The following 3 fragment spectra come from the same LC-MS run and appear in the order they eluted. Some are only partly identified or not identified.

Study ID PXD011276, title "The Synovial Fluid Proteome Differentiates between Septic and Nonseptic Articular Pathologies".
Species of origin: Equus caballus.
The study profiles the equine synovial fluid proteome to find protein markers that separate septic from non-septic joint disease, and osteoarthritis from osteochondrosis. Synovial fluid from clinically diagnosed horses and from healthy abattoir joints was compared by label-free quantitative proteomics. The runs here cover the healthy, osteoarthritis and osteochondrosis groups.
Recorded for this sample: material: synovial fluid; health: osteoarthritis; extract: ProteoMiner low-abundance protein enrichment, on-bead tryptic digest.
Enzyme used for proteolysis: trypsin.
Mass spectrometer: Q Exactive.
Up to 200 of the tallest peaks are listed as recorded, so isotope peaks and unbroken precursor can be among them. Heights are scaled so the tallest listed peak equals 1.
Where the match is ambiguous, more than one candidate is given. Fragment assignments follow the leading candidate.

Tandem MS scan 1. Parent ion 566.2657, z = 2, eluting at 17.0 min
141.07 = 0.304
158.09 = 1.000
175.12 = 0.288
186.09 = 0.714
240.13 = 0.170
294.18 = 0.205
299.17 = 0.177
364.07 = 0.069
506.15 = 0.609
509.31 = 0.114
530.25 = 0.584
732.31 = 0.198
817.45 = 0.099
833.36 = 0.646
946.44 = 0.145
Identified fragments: 175.12 [y_1], 530.25 [y_4], 732.31 [y_6], 833.36 [y_7], 946.44 [y_8], 186.09 [b_2], 299.17 [b_3], 158.09 [a_2]
ID: NAITSN[Deamidated]HMSR
Match probability: 98%
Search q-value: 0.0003; Precursor neutral mass: 1130.517 Da; Order not shown by the fragments: N1-A2, S5-N6, H7-S9

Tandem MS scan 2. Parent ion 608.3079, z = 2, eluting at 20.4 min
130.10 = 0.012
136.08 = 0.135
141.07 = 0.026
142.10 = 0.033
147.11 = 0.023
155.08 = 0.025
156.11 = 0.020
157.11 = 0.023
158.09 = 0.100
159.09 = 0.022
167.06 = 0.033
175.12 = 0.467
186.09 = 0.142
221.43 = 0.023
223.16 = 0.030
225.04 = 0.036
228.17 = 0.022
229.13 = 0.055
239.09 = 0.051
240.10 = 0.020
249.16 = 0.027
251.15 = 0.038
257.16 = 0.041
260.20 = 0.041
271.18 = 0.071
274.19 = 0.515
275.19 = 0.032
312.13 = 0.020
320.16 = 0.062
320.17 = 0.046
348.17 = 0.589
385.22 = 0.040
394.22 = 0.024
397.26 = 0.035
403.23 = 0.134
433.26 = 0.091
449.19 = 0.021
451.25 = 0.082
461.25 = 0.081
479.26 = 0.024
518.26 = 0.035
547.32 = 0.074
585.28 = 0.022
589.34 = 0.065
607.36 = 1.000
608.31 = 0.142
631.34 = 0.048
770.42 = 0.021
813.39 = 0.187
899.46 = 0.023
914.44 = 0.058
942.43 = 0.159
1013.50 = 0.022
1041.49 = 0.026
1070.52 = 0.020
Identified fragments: 175.12 [y_1], 274.19 [y_2], 403.23 [y_3], 518.26 [y_4], 631.34 [y_5], 394.22 [y_6(2+)], 186.09 [b_3], 585.28 [b_7], 813.39 [b_9], 942.43 [b_10], 1041.49 [b_11], 157.11 [y_1-18], 257.16 [y_2-17], 385.22 [y_3-18], 770.42 [y_6-17], 1013.50 [y_9-17], 1070.52 [y_10-17], 158.09 [a_3], 914.44 [a_10], 608.31 [parent(2+)], 275.19 [y_2 iso1]
ID: GAGAGDRLDEVR
Match probability: 99%
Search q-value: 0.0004; Precursor neutral mass: 1214.601 Da; Cleavage: one end was not made by the enzyme; Order not shown by the fragments: G1-G3, A4-D6

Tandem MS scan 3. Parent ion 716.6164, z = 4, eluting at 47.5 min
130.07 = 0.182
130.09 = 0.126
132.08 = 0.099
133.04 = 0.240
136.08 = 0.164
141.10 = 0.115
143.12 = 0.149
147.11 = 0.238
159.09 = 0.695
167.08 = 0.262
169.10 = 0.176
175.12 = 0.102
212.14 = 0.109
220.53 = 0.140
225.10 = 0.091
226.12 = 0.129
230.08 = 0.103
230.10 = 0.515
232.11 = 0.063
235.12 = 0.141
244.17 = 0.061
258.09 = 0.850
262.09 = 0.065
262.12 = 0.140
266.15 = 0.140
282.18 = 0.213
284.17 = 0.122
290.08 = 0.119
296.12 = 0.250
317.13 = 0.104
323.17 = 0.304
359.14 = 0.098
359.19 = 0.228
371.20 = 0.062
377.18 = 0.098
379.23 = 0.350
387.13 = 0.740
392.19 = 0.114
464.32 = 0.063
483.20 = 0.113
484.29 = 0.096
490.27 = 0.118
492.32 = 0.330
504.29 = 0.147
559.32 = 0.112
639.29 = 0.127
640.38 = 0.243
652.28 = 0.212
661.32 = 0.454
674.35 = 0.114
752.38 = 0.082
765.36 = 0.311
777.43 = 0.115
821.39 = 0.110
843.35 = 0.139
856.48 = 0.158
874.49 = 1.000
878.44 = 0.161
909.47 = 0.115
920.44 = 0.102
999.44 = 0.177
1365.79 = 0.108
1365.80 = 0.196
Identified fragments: 147.11 [y_1], 371.20 [y_3], 484.29 [y_4], 640.38 [y_6], 777.43 [y_7], 874.49 [y_8], 1365.80 [y_13], 843.35 [b_7], 999.44 [b_9], 130.09 [y_1-17], 266.15 [internal PPA], 282.18 [internal PAL], 317.13 [internal C[Carbamidomethyl]VG], 323.17 [internal PPQ], 379.23 [internal PPAL], 387.13 [internal PC[Carbamidomethyl]E], 483.20 [internal PPQC[Carbamidomethyl]], 492.32 [internal PPALI], 504.29 [internal PHGVL], 639.29 [internal PPQC[Carbamidomethyl]VG], 652.28 [internal PC[Carbamidomethyl]EPPA], 133.04 [immonium C(cam)], 159.09 [immonium W]
ID: WSSPPQC[Carbamidomethyl]VGIPC[Carbamidomethyl]EPPALIPHGVLAH[Oxidation]K
Match probability: 25%
Precursor neutral mass: 2862.436 Da